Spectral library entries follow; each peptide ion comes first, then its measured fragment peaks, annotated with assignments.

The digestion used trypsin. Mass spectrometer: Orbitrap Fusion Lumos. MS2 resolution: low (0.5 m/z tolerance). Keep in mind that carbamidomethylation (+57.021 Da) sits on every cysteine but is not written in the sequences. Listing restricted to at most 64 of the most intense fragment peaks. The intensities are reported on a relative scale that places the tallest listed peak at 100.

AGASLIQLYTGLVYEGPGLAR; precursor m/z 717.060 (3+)
1395.74  6 y13
1287.75  9 b13
1269.74  4 b13-H2O
1232.70  9 y12
1188.69  22 b12
1170.68  9 b12-H2O
1160.66  4
1131.63  10 y11
1075.63  27 b11
1060.61  3
1057.63  19 b11-H2O or y10-NH3
1039.59  4 y20²⁺
1018.61  5 b10
1000.56  3 b10-H2O
989.61  4
985.59  3
962.45  4 y9 M+1
961.56  35 y9
947.59  3
944.59  3
929.58  3
917.56  9 b9
899.52  3 b9-H2O
894.55  4
888.63  4
875.47  4 y16²⁺
862.48  100 y8
848.92  7
845.45  4 y8-NH3
826.47  3
814.51  3
810.50  4
801.56  3
789.55  3
783.38  3
775.51  3
766.54  4
754.50  12 b8
736.53  4 b8-H2O
709.50  3
699.45  53 y7
681.48  7 y7-H2O
676.46  4
659.40  3
641.44  7 b7
623.42  3 b7-H2O
598.46  4
570.46  77 y6
553.37  4 y6-NH3
529.44  6
513.43  29 y5 or b6
495.38  4
485.41  3
431.95  4
416.41  4 y4
400.36  9 b5
382.26  5 b5-H2O
372.31  3 a5
355.35  4
311.25  3
293.20  5
265.24  4
257.35  4
235.31  3
Estimated confidence: 99%

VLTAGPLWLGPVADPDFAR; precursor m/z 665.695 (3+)
1343.76  9 y12
1161.72  7
1157.64  26 y11
1044.52  87 y10
1008.65  12 b10
990.61  11 b10-H2O
987.50  51 y9
959.65  6
951.65  7 b9
933.61  9 b9-H2O
890.48  20 y8
846.51  32
844.10  6
838.54  17 b8
828.46  6
820.48  20 b8-H2O
796.55  6
791.37  54 y7
778.46  7
739.39  10
737.47  6
733.44  22
721.52  6 y6 M+1
720.42  26 y6
657.57  6
652.46  10 b7
648.36  13
638.49  12 b13²⁺
637.43  6
634.50  12 b7-H2O
632.39  16
630.51  6
626.39  11
624.40  8 a7
621.33  7
619.62  6
608.37  11
605.34  100 y5
575.47  6
572.43  6
567.37  8
566.25  6
553.36  14 b11²⁺
552.40  7
538.38  6
525.35  9
522.58  8 y10²⁺
508.34  7 y4
494.46  27 y9²⁺
480.27  6
468.36  6
454.31  6
440.32  10
422.22  6
397.26  8
393.23  11 y3
383.32  6
373.25  6
296.18  6 b3-H2O
213.25  8 b2
197.16  6 y3²⁺
185.15  10 a2
169.15  6
159.04  7 immonium W
Estimated confidence: 99%